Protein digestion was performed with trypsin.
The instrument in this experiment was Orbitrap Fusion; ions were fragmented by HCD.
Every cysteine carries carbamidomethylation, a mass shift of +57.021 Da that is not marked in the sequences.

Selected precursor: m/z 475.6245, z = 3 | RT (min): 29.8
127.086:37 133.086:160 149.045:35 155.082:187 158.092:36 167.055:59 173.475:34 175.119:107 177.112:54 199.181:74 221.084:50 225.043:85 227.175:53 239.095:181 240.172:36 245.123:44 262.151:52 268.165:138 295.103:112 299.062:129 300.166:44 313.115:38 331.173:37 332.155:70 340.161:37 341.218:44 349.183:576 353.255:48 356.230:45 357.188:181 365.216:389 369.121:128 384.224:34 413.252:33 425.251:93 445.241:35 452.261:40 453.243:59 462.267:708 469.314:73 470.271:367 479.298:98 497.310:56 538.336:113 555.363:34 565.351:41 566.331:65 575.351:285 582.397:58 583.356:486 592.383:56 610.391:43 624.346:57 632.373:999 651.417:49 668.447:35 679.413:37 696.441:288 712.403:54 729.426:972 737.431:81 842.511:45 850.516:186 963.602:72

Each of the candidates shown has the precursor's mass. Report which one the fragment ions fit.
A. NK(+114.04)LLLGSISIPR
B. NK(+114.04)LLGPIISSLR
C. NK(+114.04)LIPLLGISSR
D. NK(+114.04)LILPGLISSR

D

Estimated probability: 99%
Fragment annotation: 127.086 is internal-PG-CO; 155.082 is internal-PG; 158.092 is y1-NH3; 175.119 is y1; 199.181 is internal-LI-CO; 227.175 is internal-LI; 245.123 is y2-NH3; 262.151 is y2; 268.165 is internal-LPG; 331.173 is y3-H2O; 332.155 is y3-NH3; 340.161 is b2-NH3; 349.183 is y3; 356.230 is internal-K(+114.04)L; 357.188 is b2; 365.216 is y7++; 445.241 is y4-NH3; 452.261 is b3-H2O; 453.243 is b3-NH3; 462.267 is y4; 469.314 is internal-K(+114.04)LI; 470.271 is b3; 555.363 is a4; 565.351 is b4-H2O; 566.331 is b4-NH3; 575.351 is y5; 582.397 is internal-K(+114.04)LIL; 583.356 is b4; 632.373 is y6; 668.447 is a5; 679.413 is b5-NH3; 696.441 is b5; 712.403 is y7-NH3; 729.426 is y7; 842.511 is y8; 850.516 is b7; 963.602 is b8